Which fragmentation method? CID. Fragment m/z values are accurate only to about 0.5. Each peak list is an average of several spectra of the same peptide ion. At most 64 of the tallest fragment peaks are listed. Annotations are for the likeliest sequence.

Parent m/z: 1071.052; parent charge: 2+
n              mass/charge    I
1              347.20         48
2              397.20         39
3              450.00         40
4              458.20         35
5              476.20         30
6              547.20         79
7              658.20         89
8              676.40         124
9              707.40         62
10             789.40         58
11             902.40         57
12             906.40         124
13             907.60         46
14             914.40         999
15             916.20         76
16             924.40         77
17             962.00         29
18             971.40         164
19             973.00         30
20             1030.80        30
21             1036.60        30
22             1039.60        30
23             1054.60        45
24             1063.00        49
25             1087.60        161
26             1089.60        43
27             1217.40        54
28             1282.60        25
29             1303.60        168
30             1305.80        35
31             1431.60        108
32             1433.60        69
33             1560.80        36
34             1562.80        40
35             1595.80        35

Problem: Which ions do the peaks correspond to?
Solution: 347.20 [y3 +AEK], 476.20 [y4 +E], 547.20 [y5 +A], 676.40 [y6 +E], 789.40 [y7 +I], 902.40 [y8 +L], 1087.60 [y10 +GQ], 1303.60 [y12 +SE], 1431.60 [y14 +GA], 1560.80 [y15 +E], 914.40 [y18^2 +PGL], 971.40 [y19^2 +I], 1054.60 [b11], 458.20 [y4-H2O], 658.20 [y6-H2O], 707.40 [y14-H2O^2], 962.00 [y19-H2O^2], 1036.60 [b11-H2O]

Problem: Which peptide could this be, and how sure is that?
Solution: ISIPGLEGASEGQLIEAEAEK, probability 99%

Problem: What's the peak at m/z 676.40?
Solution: The peak at m/z 676.40 comes from y6, that is, the last 6 residues (EAEAEK), charge 1+.